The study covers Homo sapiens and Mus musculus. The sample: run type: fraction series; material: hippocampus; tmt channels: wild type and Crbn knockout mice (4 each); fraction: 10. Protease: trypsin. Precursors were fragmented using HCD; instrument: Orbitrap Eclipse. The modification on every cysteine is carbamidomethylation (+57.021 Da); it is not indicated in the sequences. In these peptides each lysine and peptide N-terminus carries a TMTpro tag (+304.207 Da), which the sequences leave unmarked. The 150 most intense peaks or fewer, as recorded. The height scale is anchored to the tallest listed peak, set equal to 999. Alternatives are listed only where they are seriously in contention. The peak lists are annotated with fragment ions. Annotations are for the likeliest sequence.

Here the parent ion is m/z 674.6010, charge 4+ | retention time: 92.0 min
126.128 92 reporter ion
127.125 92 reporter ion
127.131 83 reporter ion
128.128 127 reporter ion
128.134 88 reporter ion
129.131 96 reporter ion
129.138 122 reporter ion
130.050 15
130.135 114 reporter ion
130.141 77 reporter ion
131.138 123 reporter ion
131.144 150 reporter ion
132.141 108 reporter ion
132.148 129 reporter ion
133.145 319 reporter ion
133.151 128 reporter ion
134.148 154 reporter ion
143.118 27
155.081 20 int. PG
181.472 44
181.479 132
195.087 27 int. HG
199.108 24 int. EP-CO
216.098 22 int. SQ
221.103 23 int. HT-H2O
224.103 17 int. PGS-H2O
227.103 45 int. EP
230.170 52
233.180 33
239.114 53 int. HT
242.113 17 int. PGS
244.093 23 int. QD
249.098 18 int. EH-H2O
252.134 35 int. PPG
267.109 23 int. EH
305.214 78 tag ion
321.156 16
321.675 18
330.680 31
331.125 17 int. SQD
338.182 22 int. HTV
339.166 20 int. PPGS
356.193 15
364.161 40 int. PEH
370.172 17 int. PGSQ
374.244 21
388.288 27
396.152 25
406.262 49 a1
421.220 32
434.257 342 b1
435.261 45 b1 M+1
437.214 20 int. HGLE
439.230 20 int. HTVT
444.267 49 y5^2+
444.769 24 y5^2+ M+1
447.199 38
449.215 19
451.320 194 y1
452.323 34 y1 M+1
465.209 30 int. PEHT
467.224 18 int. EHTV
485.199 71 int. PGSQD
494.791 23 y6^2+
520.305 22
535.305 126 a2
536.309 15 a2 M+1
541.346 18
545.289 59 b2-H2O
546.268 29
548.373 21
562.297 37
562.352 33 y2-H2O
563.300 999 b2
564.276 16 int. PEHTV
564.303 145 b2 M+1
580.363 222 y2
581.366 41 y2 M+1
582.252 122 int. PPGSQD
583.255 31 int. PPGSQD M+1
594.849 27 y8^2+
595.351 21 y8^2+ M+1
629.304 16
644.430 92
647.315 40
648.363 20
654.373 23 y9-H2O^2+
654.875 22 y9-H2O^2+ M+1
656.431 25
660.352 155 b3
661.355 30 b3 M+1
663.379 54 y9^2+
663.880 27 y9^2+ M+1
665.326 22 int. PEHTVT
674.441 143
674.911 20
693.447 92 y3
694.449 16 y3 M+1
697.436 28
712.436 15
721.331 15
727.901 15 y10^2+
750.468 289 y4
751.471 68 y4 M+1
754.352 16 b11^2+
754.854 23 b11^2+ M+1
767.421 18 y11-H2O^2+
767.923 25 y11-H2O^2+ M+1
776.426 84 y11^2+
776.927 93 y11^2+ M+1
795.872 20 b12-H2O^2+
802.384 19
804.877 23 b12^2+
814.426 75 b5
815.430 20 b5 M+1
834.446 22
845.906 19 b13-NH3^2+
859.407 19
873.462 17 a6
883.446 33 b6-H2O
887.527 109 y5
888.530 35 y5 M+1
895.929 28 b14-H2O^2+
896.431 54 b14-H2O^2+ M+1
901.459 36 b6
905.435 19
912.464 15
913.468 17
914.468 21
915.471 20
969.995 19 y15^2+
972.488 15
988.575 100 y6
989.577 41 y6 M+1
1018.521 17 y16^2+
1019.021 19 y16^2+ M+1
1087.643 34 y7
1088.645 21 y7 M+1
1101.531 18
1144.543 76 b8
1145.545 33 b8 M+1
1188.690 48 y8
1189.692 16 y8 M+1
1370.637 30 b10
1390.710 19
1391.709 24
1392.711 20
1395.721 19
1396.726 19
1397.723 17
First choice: EEPPGSQDPEHTVTHGLEK
Conf.: very high, 99%
Mods: only the fixed ones
Elemental formula: C104[13C]14H185N27[15N]4O40
Monoisotopic mass: 2694.3746 Da
Error: +0.1 ppm
Share of listed intensity explained: 84%
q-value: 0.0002
Species: Mus musculus
Observed mass: 2694.375 Da